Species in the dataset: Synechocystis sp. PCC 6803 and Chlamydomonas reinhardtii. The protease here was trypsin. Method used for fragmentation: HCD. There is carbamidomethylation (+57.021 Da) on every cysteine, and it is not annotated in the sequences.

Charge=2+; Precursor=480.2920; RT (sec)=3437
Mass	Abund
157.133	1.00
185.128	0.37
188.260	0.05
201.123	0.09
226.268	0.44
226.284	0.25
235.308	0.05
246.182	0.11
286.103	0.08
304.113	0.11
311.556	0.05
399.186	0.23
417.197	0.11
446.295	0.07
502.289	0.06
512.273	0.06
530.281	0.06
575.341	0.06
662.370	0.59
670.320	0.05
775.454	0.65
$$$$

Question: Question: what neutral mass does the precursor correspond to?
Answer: Neutral mass = 2 × (m/z − 1.00728) = 958.569 Da.

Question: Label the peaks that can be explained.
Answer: 157.133 a2; 775.454 y7; 662.370 y6; 185.128 b2; 304.113 internal-SES; 246.182 y2; 417.197 internal-ISES; 201.123 internal-IS; 286.103 internal-SES-H2O; 446.295 y4; 575.341 y5

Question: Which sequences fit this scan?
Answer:
- AIISESIVK (99%)

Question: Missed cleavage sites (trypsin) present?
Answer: No missed cleavages.